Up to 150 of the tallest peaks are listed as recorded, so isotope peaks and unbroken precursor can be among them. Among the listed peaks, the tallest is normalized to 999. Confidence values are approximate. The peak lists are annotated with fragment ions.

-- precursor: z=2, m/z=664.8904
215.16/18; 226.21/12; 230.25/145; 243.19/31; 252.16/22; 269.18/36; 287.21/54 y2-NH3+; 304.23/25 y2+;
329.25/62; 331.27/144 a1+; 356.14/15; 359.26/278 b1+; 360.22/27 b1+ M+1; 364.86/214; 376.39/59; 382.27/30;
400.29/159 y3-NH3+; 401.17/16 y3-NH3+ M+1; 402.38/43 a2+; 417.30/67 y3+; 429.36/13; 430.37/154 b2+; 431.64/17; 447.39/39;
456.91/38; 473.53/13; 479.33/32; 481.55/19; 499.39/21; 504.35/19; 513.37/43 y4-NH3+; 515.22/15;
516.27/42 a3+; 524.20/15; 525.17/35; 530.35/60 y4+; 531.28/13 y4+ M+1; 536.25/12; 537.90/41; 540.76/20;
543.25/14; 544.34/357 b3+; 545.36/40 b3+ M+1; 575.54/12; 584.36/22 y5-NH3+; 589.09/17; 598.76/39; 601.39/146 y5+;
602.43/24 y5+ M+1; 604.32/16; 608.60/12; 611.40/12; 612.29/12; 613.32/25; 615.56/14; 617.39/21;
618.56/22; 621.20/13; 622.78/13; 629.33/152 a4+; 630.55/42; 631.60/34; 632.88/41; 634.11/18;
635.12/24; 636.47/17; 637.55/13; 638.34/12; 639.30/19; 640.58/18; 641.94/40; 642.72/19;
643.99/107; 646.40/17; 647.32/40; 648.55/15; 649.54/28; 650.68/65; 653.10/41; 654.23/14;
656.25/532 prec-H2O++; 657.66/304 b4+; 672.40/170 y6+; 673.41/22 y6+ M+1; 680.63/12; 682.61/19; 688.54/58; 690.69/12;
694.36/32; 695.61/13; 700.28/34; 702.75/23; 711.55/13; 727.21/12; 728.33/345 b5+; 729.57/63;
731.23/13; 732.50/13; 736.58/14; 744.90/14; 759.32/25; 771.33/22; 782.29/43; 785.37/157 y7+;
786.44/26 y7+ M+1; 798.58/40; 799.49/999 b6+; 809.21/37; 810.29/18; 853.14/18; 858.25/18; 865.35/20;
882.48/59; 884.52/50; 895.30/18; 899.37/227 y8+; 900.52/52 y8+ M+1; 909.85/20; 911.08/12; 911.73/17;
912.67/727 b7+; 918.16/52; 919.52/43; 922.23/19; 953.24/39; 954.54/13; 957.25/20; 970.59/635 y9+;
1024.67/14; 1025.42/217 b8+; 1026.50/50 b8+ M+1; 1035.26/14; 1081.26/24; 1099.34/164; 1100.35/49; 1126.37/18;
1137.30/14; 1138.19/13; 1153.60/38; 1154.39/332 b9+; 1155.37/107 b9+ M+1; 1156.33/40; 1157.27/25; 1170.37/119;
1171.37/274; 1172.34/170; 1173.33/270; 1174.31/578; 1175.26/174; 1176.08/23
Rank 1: (+229.16)-EANLAAIIER, secure, 99%
Formula: C55[13C]4H102N15[15N]O18; Bonds covered: 9 of 9; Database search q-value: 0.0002; Protein's organism: Homo sapiens; Neutral mass: 1327.766 Da; Order not shown by the fragments: none

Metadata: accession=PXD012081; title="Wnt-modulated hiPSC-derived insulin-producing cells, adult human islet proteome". The sample derives from Homo sapiens. Sample conditions: run type: fraction series; material: hiPSC-derived pancreatic endocrine cells and adult pancreatic islets (mixed in TMT pool); extract: basic pH reversed-phase peptide fraction. Peptides were generated by digestion with trypsin. The measurements used Orbitrap Fusion as the mass spectrometer and CID for fragmentation. Low-resolution MS/MS; allow 0.5 m/z on fragment masses.